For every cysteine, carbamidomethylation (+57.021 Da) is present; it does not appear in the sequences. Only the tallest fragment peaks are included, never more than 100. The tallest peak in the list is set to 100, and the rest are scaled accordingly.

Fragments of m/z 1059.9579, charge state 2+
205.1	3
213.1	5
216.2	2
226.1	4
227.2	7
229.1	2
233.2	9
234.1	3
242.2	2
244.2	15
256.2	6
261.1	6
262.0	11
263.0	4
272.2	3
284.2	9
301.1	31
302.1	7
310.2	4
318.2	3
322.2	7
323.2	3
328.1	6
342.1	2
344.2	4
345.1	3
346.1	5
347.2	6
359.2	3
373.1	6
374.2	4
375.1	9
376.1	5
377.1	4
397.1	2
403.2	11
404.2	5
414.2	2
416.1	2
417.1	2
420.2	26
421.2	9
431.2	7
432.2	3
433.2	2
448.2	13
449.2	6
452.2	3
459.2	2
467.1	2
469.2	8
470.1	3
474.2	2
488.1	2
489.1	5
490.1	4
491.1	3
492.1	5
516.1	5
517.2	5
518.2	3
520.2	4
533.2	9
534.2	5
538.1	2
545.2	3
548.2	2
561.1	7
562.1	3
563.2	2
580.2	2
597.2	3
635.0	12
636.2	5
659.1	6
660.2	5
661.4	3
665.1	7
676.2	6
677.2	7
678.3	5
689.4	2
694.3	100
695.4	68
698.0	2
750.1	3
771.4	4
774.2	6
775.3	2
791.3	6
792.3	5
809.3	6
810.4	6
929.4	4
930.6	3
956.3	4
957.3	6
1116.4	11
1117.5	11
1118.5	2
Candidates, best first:
* WGGFIDDPDCFDPQFFR, confident, 99%
Elemental formula: C99H127N23O28S | Theoretical neutral mass: 2117.8942 Da | Precursor error: +3.3 ppm | Share of listed intensity explained: 35% | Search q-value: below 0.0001 | From protein: Polyketide synthase PksL (pksL, Q05470) | Protein positions: 492-508 | Measured neutral mass: 2117.901 Da | Order taken from the database: W1-G2, I5-D7, P8-D9, C10-F11, F16-R17
Annotated peaks: 694.3 y5; 301.1 b3; 420.2 a4; 244.2 b2; 448.2 b4; 1116.4 y8; 533.2 a5; 469.2 y3; 322.2 y2; 791.3 b7; 809.3 y6; 226.1 b2-H2O; 597.2 y4; 452.2 y3-NH3; 580.2 y4-NH3; 216.2 a2

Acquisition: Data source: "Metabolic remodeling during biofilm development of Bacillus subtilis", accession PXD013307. Taxonomy: Bacillus subtilis subsp. subtilis NCIB 3610 = ATCC 6051 = DSM 10. Conditions of this sample: strain: NCIB 3610; material: pellicle biofilm cells; time: 28 h. Protease: trypsin. Tandem mass spectra were obtained by HCD. Expect fragment mass errors of up to 0.5 m/z.